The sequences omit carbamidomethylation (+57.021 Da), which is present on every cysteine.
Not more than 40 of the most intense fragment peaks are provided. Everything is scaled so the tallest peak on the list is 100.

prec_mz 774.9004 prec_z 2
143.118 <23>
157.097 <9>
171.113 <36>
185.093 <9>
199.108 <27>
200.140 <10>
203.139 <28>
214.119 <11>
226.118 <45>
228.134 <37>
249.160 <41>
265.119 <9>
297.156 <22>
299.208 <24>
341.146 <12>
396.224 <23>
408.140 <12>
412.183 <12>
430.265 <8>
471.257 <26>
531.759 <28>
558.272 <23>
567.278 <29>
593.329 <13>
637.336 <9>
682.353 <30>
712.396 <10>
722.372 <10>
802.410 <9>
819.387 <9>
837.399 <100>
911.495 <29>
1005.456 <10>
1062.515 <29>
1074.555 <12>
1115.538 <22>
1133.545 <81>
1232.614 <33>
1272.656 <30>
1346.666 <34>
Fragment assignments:
- 837.399: b7
- 1133.545: b10
- 226.118: int PQ
- 228.134: int AVG
- 171.113: int AV
- 1346.666: b13
- 1232.614: b11
- 1062.515: b9
- 567.278: b10(2+)
- 203.139: y2
- 531.759: b9(2+)
- 396.224: int PQAV
- 558.272: b10-H2O(2+)
- 143.118: int AV-CO
- 1115.538: b10-H2O
- 297.156: int PQA
- 593.329: b5
- 408.140: int YED
- 341.146: int DPQ
- 412.183: int DPQA
- 214.119: int VGG
- 712.396: y8
- 722.372: b6
- 819.387: b7-H2O
- 265.119: int TY
- 157.097: int VG
- 430.265: b4
Best hit: KTVTYEDPQAVGGLA (confidence 99%)
Molecular formula: C68H109N17O24
Calculated monoisotopic mass: 1547.7831 Da
Mass error: +2.0 ppm
Share of listed intensity explained: 73%
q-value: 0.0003
Order not fixed by the main ion series: K1-T4, P8-Q9, L14-A15

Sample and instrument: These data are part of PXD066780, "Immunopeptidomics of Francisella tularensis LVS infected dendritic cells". No digest: the peptides were measured without adding a protease. Instrument | Q Exactive.